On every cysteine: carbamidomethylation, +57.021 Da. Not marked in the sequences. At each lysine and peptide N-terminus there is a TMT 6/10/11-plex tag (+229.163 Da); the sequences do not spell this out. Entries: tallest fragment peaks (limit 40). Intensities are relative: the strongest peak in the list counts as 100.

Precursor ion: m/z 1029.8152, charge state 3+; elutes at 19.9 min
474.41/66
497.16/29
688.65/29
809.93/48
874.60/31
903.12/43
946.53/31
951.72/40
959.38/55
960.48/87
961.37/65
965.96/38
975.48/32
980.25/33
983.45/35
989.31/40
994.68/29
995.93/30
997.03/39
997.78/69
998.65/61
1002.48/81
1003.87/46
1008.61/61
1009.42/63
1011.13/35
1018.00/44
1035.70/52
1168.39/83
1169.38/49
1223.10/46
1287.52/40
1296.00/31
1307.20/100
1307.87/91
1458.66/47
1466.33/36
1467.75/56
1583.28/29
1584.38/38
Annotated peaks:
| m/z | ion |
|---|---|
| 497.16 | y4 |
| 688.65 | b8++ |
| 874.60 | b11++ |
| 903.12 | b6 |
| 960.48 | b13++ |
| 1018.00 | b7 |
| 1035.70 | y16++ |
| 1168.39 | y10 |
| 1169.38 | y10 isotope |
| 1296.00 | b19++ |
| 1307.20 | y21++ |
| 1583.28 | y14 |
Likeliest peptide: EDGNEEDKEN(deam)QGDETQGQQPPQR
Chance of being right: 0.35
Close rivals: EDGNEEDKENQ(deam)GDETQGQQPPQR, probability 0.15
Positional isomers that this scan does not fully resolve.
Observed mass: 3086.424 Da

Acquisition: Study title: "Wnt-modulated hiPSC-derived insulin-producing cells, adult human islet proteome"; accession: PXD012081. Biological source: Homo sapiens. Digestion protease: trypsin. Acquisition details: instrument Orbitrap Fusion, fragmentation CID. Low-resolution MS/MS; allow 0.5 m/z on fragment masses.